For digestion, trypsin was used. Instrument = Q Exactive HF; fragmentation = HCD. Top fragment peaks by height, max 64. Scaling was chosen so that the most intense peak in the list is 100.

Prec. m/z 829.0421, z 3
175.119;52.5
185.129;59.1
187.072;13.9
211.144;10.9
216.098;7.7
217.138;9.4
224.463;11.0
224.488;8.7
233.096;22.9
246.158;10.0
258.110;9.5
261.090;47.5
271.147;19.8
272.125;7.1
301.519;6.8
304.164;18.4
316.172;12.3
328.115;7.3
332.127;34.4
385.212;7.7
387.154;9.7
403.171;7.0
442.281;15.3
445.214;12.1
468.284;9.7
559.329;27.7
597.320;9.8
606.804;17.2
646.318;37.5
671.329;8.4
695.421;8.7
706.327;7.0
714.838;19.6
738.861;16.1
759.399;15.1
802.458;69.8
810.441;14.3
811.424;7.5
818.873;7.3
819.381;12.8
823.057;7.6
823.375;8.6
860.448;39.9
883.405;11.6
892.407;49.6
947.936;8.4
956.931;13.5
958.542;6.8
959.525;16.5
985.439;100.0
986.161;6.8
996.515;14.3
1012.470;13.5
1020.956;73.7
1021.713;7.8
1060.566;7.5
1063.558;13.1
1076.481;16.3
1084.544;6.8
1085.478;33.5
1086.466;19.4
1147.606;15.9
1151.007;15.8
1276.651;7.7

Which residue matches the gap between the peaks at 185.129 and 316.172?
The distance between the peaks is 131.043, which fits the residue mass of methionine (M), 131.040.

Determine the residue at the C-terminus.
Arginine, R.

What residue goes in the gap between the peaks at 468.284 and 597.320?
The peaks are 129.036 apart, matching glutamate (E) with residue mass 129.043.

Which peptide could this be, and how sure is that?
ALMEAGEEPESEAAMAAAEEHRR (confidence 0.99)

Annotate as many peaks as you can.
175.119 [y1+], 185.129 [b2+], 187.072 [int. GE], 233.096 [int. ME-CO], 258.110 [int. EAG], 261.090 [int. ME], 272.125 [int. EAA], 316.172 [b3+], 332.127 [int. MEA], 387.154 [int. EAGE], 445.214 [b4+], 468.284 [y3+], 597.320 [y4+], 606.804 [y11++], 671.329 [y12++], 706.327 [y13-NH3++], 714.838 [y13++], 818.873 [y15-H2O++], 819.381 [y15-NH3++], 823.375 [precursor-NH3+++], 883.405 [y16-H2O++], 892.407 [y16++], 947.936 [y17-H2O++], 956.931 [y17++], 985.439 [y18++], 1020.956 [y19++], 1076.481 [y20-H2O++], 1085.478 [y20++], 1151.007 [y21++]